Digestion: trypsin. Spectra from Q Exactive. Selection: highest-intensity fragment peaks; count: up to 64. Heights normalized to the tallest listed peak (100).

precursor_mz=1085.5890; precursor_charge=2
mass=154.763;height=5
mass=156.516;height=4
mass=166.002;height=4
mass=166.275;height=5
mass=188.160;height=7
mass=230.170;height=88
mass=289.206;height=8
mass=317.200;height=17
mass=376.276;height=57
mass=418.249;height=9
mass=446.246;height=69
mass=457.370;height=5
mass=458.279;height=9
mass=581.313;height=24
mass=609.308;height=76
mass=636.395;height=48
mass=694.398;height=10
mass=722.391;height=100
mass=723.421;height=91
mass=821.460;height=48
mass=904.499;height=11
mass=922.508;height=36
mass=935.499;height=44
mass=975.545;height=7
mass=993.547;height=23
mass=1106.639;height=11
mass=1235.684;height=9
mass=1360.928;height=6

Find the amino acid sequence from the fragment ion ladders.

The precursor's neutral mass is 2169.163 Da, given m/z 1085.5890 and charge 2+.

Starting from water plus a proton (19.018), the y series reads from the C-terminus:
y1 376.276: +357.258 = K(+229.16)
y3 636.395: +260.119 = a mass that would fit L/I + M(+15.99), or P + Y
y4 723.421: +87.026 = S
y6 935.499: +212.078 = a mass that would fit D + P
From the last y ion to the whole peptide (MH+): 1234.67 = an open gap

Take a proton (1.007) as the start and read the b series from the N-terminus:
b1 317.200: +316.193 = S with the terminal +229.16
b2 446.246: +129.046 = E
b3 609.308: +163.062 = Y
b4 722.391: +113.083 = L/I
b5 821.460: +99.069 = V
b6 922.508: +101.048 = T
b7 993.547: +71.039 = A
b8 1106.639: +113.092 = L/I
b9 1235.684: +129.045 = E

These steps get as far as [TMT6plex]-SEYLVTALE(212.078 Da)S(260.119 Da)K[TMT6plex], leaving the gaps open. Leu and Ile weigh the same, so both are written L.

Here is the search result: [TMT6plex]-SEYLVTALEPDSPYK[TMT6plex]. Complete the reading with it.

The gap of 212.078 is PD, calculated 212.080.
The gap of 260.119 is PY, calculated 260.116.
Calculated mass 2169.161 Da; observed 2169.163 Da.

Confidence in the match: very strong, 99%
Assignments: [(722.39, "b4"), (723.42, "y4"), (230.17, "tag ion"), (609.31, "b3"), (446.25, "b2"), (376.28, "y1"), (821.46, "b5"), (636.40, "y3"), (935.50, "y6"), (922.51, "b6"), (581.31, "a3"), (993.55, "b7"), (317.20, "b1"), (1106.64, "b8"), (904.50, "b6-H2O"), (694.40, "a4"), (1235.68, "b9"), (418.25, "a2"), (289.21, "a1"), (975.55, "b7-H2O")]